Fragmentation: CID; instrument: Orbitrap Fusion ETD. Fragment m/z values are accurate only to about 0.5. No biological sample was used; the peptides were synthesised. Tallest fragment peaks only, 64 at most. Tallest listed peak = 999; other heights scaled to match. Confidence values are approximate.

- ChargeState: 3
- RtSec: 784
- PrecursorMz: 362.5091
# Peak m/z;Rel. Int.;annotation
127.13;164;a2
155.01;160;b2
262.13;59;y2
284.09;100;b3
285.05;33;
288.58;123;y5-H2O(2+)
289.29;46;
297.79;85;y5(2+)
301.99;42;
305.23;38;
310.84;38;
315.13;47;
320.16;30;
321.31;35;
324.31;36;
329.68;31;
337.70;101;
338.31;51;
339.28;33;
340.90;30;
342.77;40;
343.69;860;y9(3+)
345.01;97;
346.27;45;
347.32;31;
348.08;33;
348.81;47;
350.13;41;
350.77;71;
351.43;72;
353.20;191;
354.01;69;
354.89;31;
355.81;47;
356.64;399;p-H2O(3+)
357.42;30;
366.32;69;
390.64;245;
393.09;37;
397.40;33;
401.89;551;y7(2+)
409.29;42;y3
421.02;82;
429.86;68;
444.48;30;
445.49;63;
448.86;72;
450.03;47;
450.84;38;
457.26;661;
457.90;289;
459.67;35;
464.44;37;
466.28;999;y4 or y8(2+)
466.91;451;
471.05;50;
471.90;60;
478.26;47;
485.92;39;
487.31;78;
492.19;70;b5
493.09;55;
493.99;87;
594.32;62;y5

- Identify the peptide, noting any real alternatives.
  GPEAHQGFSR (high)